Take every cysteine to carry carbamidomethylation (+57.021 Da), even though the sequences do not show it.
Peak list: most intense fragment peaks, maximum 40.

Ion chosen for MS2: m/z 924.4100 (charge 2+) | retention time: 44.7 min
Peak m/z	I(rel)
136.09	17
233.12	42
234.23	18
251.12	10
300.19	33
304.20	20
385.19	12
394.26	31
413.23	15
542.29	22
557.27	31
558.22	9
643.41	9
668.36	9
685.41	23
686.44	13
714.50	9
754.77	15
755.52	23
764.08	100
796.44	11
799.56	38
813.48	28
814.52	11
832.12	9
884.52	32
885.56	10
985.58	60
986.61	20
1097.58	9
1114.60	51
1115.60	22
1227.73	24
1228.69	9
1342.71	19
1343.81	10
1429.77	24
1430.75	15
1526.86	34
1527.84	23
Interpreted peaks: 234.23 [y(2)] | 394.26 [y(3)] | 557.27 [y(4)] | 685.41 [y(5)] | 813.48 [y(6)] | 884.52 [y(7)] | 985.58 [y(8)] | 1114.60 [y(9)] | 1227.73 [y(10)] | 1342.71 [y(11)] | 1429.77 [y(12)] | 1526.86 [y(13)] | 764.08 [y(13)^2] | 799.56 [y(14)^2] | 251.12 [b(2)] | 668.36 [y(5)-NH3] | 796.44 [y(6)-NH3] | 1097.58 [y(9)-NH3] | 233.12 [b(2)-H2O] | 304.20 [b(3)-H2O] | 558.22 [y(4) iso1] | 686.44 [y(5) iso1] | 814.52 [y(6) iso1] | 885.56 [y(7) iso1] | 986.61 [y(8) iso1] | 1115.60 [y(9) iso1] | 1228.69 [y(10) iso1] | 1343.81 [y(11) iso1] | 1430.75 [y(12) iso1] | 1527.84 [y(13) iso1]
Rank 1: YSAPSDLETAQQYCSK
Probability correct: 99%
Modified residues: only the fixed ones | Chemical formula: C78H118N20O30S | Calculated mass: 1846.8043 Da | Intensity explained: 82% | Bond coverage: 13 of 15 | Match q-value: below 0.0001 | Neutral mass: 1846.805 Da

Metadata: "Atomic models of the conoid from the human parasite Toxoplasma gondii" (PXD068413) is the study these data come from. Organism of origin: Toxoplasma gondii. The proteins underwent trypsin digestion. Instrument of acquisition: Orbitrap Eclipse. Fragment tolerance: 0.5 m/z.